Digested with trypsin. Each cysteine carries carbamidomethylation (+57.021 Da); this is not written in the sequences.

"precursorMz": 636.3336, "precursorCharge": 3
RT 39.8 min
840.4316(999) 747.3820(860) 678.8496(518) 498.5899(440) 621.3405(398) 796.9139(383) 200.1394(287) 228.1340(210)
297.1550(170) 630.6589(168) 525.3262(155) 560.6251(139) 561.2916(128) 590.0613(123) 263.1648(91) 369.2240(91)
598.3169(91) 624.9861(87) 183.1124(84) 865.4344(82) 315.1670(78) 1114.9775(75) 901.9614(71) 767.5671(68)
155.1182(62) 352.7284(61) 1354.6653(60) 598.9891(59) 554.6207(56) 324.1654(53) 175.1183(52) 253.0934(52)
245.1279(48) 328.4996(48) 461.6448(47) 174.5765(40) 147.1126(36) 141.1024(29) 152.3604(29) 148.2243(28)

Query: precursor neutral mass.
1905.979 Da = 3 × (m/z − 1.00728).

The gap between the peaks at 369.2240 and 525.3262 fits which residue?
Subtraction gives 156.1022, which matches the residue mass of arginine (R) (156.1011).

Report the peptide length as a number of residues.
17 amino acid residues.

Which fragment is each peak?
175.12: y1 +R; 369.22: y3 +PP; 525.33: y4 +R; 263.16: y4²⁺; 621.34: y11²⁺; 678.85: y12²⁺ +D; 747.38: y13²⁺ +H; 796.91: y14²⁺ +V; 840.43: y15²⁺ +S; 560.63: y15³⁺; 598.32: y16³⁺ +L; 228.13: b2 +NL; 315.17: b3 +S; 865.43: y8-NH3; 297.16: b3-H2O; 200.14: a2; 630.66: precursor-NH3³⁺; 253.09: internal-HD; 324.17: internal-SVH

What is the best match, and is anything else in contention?
- NLSVHDVFLAGNDRPPR (0.99)